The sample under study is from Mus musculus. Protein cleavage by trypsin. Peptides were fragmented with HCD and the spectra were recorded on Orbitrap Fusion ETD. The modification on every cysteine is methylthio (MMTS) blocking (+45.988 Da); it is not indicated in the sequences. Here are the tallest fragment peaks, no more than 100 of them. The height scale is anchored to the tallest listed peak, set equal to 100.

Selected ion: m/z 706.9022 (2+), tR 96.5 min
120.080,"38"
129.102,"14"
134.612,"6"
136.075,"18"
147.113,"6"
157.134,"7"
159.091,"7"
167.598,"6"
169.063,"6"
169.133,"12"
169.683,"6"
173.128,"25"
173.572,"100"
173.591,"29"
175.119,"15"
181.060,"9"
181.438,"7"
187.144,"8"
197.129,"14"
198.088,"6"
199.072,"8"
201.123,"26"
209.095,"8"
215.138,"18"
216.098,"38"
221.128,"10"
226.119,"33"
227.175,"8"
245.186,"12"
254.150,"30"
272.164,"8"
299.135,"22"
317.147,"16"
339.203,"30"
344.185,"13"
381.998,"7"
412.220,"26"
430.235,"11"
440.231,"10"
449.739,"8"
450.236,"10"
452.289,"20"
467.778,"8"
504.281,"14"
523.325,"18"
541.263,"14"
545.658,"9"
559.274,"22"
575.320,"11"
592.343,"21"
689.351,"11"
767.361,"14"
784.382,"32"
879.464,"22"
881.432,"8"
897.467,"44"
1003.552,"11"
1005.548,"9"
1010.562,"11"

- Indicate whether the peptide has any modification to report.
  No reportable modification.

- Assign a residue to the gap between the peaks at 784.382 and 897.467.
  The match is leucine or isoleucine (L/I): gap 113.085, residue mass 113.084.

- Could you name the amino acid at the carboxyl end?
  L/I, that is, leucine or isoleucine.

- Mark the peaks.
  245.186 -> y2 | 216.098 -> b2 | 317.147 -> b3 | 430.235 -> b4 | 559.274 -> b5 | 784.382 -> b7 | 897.467 -> b8 | 1010.562 -> b9 | 227.175 -> y2-H2O | 198.088 -> b2-H2O | 199.072 -> b2-NH3 | 299.135 -> b3-H2O | 412.220 -> b4-H2O | 541.263 -> b5-H2O | 767.361 -> b7-NH3 | 879.464 -> b8-H2O | 339.203 -> internal PQI | 344.185 -> internal TLE | 452.289 -> internal PQIL | 523.325 -> internal PQILA

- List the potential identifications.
  1. SQTLEPQILASIL (prob. 99%)